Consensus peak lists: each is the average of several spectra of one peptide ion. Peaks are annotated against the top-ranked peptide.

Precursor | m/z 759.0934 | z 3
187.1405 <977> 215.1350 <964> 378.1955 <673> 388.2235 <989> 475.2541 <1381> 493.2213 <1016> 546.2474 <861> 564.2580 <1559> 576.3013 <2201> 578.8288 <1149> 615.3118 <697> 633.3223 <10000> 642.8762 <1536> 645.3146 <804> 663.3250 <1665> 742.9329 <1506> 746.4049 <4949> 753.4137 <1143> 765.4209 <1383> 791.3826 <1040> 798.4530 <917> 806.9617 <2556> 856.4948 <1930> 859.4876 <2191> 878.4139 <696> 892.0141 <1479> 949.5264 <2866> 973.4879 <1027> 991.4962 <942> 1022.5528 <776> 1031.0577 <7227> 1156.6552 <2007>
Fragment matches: 187.1405 a(2)+ | 215.1350 b(2)+ | 378.1955 b(3)+ | 388.2235 y(4)+ | 475.2541 y(5)+ | 493.2213 b(4)+ | 546.2474 b(5)-H2O+ | 564.2580 b(5)+ | 576.3013 y(6)+ | 578.8288 y(12)++ | 615.3118 y(7)-H2O+ | 633.3223 y(7)+ | 642.8762 y(13)++ | 645.3146 b(6)-H2O+ | 663.3250 b(6)+ | 742.9329 y(15)++ | 746.4049 y(8)+ | 753.4137 precursor-NH3+++ | 765.4209 b(14)++ | 791.3826 b(7)+ | 798.4530 y(16)-NH3++ | 806.9617 y(16)++ | 856.4948 y(17)++ | 859.4876 y(9)+ | 878.4139 b(8)+ | 892.0141 y(18)++ | 949.5264 y(19)++ | 973.4879 b(9)-H2O+ | 991.4962 b(9)+ | 1022.5528 b(20)++ | 1031.0577 y(20)++ | 1156.6552 y(12)+
Likeliest peptide: TLYDAVQSIKPTVLIGTSGVGR
Match probability: 0.99
Intensity explained: 100%
Bond coverage: 16 of 21
Protein match: NADP-dependent malic enzyme, chloroplastic (MOD1, P16243)
Species: Zea mays

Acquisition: Sample from Zea mays. Fragmentation was done with CID.